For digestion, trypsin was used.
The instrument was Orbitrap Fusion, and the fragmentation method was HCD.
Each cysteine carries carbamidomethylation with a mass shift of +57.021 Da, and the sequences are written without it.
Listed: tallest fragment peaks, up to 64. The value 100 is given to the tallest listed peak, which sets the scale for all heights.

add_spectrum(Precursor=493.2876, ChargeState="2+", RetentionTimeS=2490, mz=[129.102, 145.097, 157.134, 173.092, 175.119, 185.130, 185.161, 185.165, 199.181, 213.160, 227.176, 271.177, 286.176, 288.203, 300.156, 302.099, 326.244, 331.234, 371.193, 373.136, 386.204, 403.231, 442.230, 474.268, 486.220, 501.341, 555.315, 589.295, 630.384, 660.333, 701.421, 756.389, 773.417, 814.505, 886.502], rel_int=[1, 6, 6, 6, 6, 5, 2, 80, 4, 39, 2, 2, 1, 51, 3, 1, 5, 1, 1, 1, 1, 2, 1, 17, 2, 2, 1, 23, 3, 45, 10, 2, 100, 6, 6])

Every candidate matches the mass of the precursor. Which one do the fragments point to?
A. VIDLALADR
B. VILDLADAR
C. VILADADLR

It's C: VILADADLR.

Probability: 99%
Marked peaks: 157.134 [int. LA-CO], 175.119 [y1], 185.130 [int. LA], 185.165 [a2], 199.181 [int. IL-CO], 213.160 [b2], 227.176 [int. IL], 271.177 [y2-NH3], 288.203 [y2], 300.156 [int. LAD], 302.099 [int. DAD], 326.244 [b3], 371.193 [int. LADA], 373.136 [int. ADAD], 386.204 [y3-NH3], 403.231 [y3], 474.268 [y4], 589.295 [y5], 660.333 [y6], 756.389 [y7-NH3], 773.417 [y7], 886.502 [y8]